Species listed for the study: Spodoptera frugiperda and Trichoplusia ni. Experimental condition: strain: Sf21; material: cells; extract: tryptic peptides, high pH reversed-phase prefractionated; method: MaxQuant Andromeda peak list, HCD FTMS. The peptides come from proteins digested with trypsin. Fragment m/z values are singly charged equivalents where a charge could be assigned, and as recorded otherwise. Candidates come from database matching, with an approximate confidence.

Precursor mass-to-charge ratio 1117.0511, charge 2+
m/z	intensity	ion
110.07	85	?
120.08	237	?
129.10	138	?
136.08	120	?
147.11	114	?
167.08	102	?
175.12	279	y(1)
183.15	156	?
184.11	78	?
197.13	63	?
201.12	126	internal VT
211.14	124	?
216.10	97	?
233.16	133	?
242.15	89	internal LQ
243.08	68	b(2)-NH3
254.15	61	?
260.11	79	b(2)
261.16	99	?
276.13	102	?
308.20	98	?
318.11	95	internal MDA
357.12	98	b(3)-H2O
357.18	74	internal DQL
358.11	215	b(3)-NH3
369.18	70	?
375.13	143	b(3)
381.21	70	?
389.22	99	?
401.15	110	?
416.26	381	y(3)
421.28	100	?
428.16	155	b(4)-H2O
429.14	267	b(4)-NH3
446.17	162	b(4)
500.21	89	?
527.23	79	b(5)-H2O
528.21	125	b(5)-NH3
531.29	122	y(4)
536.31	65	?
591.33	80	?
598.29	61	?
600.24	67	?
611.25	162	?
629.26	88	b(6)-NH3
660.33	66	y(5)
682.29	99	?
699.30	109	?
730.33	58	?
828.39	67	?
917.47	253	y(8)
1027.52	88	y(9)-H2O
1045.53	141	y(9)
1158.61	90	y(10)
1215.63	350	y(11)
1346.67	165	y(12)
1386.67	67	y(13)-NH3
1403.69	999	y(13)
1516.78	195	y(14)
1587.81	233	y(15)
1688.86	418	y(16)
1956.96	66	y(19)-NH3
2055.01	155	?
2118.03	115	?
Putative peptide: QMDAVTAIGMGLQGSLEDQLR
Confidence: 99%
Chemical formula: C92H157N27O33S2
Mass error: -0.1 ppm
Matched intensity: 63%
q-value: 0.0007
Precursor neutral mass: 2232.088 Da